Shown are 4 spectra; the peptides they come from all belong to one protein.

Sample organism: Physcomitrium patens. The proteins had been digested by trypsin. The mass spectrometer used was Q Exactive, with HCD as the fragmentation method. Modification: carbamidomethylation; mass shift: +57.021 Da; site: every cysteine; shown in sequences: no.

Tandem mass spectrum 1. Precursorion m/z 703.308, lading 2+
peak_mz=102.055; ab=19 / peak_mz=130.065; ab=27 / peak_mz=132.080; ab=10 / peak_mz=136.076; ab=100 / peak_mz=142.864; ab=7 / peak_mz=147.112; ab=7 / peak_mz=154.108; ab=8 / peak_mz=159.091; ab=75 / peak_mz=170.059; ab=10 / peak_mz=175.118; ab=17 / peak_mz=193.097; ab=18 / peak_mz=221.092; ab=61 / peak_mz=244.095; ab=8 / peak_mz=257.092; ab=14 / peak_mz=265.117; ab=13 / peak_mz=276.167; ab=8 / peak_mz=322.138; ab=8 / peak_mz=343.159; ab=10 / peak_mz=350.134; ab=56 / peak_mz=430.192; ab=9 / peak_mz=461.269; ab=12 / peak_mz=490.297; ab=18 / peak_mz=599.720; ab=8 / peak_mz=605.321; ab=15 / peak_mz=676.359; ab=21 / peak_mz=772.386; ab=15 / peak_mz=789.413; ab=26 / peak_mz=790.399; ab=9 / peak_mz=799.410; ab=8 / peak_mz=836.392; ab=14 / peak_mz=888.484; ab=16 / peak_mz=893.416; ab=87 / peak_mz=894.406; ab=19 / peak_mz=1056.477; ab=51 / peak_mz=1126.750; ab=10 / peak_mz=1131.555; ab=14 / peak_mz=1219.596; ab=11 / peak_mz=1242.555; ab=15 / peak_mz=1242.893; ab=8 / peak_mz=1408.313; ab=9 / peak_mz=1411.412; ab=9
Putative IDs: {"YGEYGCADLTTR": "firm"}
Identified fragments: imm. Y = 136.076; y8 = 893.416; b2 = 221.092; b3 = 350.134; y9 = 1056.477; y6 = 676.359; imm. E = 102.055; y4 = 490.297; a2 = 193.097; y1 = 175.118; y11 = 1242.555; y5 = 605.321; y7 = 836.392; a3 = 322.138; y2 = 276.167

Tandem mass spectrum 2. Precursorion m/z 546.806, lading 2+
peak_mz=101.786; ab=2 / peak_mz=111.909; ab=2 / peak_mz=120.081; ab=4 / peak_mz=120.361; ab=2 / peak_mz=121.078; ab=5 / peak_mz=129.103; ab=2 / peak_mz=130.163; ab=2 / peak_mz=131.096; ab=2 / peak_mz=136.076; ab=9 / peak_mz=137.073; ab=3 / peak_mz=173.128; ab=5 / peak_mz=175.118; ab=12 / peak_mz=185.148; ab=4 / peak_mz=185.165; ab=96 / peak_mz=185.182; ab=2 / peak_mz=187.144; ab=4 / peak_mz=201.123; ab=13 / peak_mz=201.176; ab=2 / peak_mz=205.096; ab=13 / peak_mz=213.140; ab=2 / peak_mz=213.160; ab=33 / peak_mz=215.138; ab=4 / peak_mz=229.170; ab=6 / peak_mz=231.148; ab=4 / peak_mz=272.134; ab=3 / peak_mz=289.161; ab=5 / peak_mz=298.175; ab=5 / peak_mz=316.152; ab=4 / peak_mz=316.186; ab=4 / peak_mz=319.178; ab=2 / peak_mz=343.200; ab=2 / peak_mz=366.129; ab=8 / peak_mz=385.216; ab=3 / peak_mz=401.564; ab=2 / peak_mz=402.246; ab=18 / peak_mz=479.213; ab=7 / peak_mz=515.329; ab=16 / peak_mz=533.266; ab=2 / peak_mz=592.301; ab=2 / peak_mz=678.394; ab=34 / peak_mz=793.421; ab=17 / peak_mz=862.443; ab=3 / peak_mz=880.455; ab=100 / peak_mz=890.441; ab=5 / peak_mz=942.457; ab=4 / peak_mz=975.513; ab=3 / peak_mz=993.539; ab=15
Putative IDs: {"VLSDYIINR": "firm"}
Identified fragments: y7 = 880.455; a2 = 185.165; y5 = 678.394; b2 = 213.160; y3 = 402.246; y6 = 793.421; y4 = 515.329; y8 = 993.539; int LS = 201.123; y1 = 175.118; imm. Y = 136.076; int SDY = 366.129; int LSDY = 479.213; y2 = 289.161; int LS-CO = 173.128; int LSD = 316.152; y3-NH3 = 385.216; y8-H2O = 975.513; y7-H2O = 862.443; y2-NH3 = 272.134

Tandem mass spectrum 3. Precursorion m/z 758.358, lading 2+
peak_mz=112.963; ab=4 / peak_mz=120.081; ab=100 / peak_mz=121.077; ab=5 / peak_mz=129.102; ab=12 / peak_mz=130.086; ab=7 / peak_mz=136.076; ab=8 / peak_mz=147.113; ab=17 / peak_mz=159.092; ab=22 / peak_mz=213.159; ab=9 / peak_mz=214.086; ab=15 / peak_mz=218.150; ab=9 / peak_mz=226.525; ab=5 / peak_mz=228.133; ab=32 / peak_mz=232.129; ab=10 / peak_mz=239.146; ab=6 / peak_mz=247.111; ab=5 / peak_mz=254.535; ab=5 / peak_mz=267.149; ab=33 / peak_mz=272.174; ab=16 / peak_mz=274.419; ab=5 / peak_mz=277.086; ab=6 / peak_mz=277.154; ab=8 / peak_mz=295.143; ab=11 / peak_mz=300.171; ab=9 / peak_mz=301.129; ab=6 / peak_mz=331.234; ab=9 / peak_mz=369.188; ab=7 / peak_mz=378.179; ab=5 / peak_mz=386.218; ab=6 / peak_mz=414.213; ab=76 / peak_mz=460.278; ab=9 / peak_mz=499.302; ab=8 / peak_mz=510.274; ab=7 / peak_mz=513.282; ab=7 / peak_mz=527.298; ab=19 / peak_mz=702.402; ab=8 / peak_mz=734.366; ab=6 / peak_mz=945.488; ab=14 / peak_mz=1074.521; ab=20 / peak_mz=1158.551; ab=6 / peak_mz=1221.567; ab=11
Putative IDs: {"FFM[Oxidation]ENEIEELAK": "firm"}
Identified fragments: imm. F = 120.081; a2 = 267.149; y1 = 147.113; y8 = 945.488; y1-H2O = 129.102; b2 = 295.143; y10 = 1221.567; y3 = 331.234; y2 = 218.150; y4 = 460.278; y6 = 702.402; y1-NH3 = 130.086; int M[Oxidation]E = 277.086; b3-CH4SO = 378.179

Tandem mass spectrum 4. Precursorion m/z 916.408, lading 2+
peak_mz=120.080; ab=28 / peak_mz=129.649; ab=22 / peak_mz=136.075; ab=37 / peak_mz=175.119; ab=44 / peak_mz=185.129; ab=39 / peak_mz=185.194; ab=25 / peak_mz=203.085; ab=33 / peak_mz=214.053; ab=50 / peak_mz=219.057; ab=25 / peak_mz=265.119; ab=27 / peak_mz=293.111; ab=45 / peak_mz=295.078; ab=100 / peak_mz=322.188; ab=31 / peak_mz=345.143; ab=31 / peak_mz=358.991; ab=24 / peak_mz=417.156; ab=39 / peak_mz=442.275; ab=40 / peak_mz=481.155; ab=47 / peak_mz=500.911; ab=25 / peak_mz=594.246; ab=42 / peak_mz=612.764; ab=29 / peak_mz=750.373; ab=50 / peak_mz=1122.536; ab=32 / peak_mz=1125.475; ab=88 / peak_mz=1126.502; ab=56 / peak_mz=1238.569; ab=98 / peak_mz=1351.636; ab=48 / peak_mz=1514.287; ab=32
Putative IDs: {"M[Oxidation]M[Oxidation]WLIDEMGIEEFR": "firm"}
Identified fragments: b2 = 295.078; y10 = 1238.569; y9 = 1125.475; y6 = 750.373; y11 = 1351.636; b3 = 481.155; y1 = 175.119; b4 = 594.246; b3-CH4SO = 417.156; y2 = 322.188; imm. F = 120.080

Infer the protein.
Ferredoxin--nitrite reductase, chloroplastic (Nii1;2, Q4LEX0).

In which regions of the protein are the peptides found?
FFMENEIEELAK (106-117), YGEYGCADLTTR (179-190), VLSDYIINR (250-258), MMWLIDEMGIEEFR (357-370).

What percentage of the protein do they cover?
47 out of 602 residues (8%).